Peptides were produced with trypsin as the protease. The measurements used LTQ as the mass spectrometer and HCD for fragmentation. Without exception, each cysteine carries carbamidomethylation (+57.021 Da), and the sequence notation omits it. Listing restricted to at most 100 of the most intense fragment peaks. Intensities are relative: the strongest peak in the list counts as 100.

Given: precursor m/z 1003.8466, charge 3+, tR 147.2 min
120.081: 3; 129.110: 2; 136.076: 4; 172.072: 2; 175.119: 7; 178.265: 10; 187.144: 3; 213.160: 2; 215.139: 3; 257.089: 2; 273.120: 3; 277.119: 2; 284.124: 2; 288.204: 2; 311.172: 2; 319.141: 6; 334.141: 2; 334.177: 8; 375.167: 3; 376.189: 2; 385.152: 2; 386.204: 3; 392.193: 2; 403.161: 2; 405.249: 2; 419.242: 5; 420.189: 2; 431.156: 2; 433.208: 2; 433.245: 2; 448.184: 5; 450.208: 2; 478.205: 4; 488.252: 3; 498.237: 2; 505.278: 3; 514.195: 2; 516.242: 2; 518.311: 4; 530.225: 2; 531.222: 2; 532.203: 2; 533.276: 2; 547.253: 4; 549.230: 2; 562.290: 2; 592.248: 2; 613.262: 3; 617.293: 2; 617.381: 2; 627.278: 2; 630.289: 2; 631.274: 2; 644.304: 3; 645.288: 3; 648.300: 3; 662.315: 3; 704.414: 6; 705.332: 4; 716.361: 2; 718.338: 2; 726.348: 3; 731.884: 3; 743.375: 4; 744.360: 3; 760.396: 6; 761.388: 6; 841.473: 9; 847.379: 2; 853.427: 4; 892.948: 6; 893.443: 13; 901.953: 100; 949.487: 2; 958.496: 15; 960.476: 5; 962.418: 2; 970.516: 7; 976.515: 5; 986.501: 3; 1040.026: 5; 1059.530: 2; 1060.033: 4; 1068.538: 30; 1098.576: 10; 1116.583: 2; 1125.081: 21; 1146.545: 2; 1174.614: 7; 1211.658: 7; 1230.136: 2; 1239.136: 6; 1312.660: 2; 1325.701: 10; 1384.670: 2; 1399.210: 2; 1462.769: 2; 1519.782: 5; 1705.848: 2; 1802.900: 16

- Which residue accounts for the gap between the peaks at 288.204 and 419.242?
  Peak-to-peak difference 131.038; matches methionine (M), residue mass 131.040.

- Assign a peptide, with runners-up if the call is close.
  #1 LTNGFEVIGYIPGEGHNLQEHSVVMIR [99%]

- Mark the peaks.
  901.953: y16++
1068.538: y19++
1125.081: y20++
1802.900: y16+
958.496: y17++
893.443: y16-NH3++
1098.576: y9+
1325.701: y11+
841.473: y7+
334.177: int. IGY
970.516: y8+
1174.614: y21++
175.119: y1+
1211.658: y10+
761.388: b7+
892.948: y16-H2O++
319.141: int. NGF
760.396: y13++
1239.136: y22++
704.414: y6+
419.242: y3+
1040.026: y18++
1519.782: y13+
448.184: int. NGFE
478.205: int. PGEGH
518.311: y4+
743.375: b7-H2O+
1060.033: y19-NH3++
136.076: imm. Y
853.427: y15++
215.139: b2+
386.204: b4+
744.360: b7-NH3+
644.304: b6-H2O+
505.278: a5+
662.315: b6+
731.884: y12++
120.081: imm. F
187.144: a2+
273.120: int. TNG
645.288: b6-NH3+
1312.660: y23++
433.245: int. VIGY
592.248: int. PGEGHN
1462.769: y12+
311.172: b3-H2O+
334.141: int. GFE
433.208: int. GFEV
420.189: int. TNGF
277.119: int. FE
1059.530: y19-H2O++
533.276: b5+
1705.848: y15+
617.381: y5+
288.204: y2+
516.242: b5-NH3+
949.487: y17-H2O++
172.072: int. NG
1230.136: y22-H2O++
213.160: int. VI
284.124: int. PGE
376.189: int. FEV

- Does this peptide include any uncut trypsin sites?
  No site was missed.

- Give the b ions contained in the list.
  b2, b4, b5, b6 and b7.